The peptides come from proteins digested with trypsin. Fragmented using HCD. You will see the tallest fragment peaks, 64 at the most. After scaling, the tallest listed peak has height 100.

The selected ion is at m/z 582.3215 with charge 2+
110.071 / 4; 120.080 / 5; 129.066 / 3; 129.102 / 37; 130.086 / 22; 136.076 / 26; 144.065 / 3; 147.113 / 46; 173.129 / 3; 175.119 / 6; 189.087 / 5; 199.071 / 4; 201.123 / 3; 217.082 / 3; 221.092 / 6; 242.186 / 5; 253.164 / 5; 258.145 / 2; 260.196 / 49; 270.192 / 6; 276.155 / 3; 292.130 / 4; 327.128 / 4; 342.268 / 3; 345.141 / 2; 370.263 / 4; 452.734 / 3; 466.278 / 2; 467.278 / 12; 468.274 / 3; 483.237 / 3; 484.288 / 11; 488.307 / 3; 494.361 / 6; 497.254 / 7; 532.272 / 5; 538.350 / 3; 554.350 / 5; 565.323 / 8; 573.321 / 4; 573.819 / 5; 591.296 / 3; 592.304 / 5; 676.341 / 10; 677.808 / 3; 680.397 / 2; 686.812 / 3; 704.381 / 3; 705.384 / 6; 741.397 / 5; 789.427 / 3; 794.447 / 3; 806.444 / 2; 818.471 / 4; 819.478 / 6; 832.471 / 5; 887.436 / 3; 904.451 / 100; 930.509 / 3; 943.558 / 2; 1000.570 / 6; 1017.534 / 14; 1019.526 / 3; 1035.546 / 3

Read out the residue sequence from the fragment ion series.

The precursor at m/z 582.3215, charge 2+, has a neutral mass of 1162.628 Da.

y ions in order from the C-terminus, measured from water plus a proton (19.018):
y1 147.113: +128.095 = K
y2 260.196: +113.083 = L/I
y4 488.307: +228.111 = perhaps D + L/I, or E + V, or M + P (order unknown)
y 943.558: +455.251 = residues left unassigned
y 1000.570: +57.012 = G
From the final y ion to the whole peptide (MH+): 163.07 = Y

b series read N-terminus first; origin at a proton (1.007):
b2 221.092: +220.085 = perhaps G + Y (order unknown)
b3 292.130: +71.038 = A
b 676.341: +384.211 = residues left unassigned
b 789.427: +113.086 = L/I
b 904.451: +115.024 = D
b 1017.534: +113.083 = L/I
From the end of the b ladder to the whole peptide (MH+, less water): 128.09 = K

Combined: YGA<384.211>LDLK. These steps give only the mass of each gap. L = Leu or Ile.

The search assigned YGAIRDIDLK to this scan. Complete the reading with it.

- IRD: calculated 384.212, observed 384.211
Total: 1162.635 Da calculated, 1162.628 Da from the precursor.

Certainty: almost certain
Marked peaks: 129.066 (internal GA) | 129.102 (y1-H2O+) | 130.086 (y1-NH3+) | 136.076 (immonium Y) | 147.113 (y1+) | 221.092 (b2+) | 242.186 (y2-H2O+) | 260.196 (y2+) | 270.192 (internal IR) | 292.130 (b3+) | 452.734 (b8++) | 488.307 (y4+) | 573.321 (prec-H2O++) | 573.819 (prec-H2O++ isotope) | 676.341 (b6+) | 789.427 (b7+) | 904.451 (b8+) | 943.558 (y8+) | 1000.570 (y9+) | 1017.534 (b9+)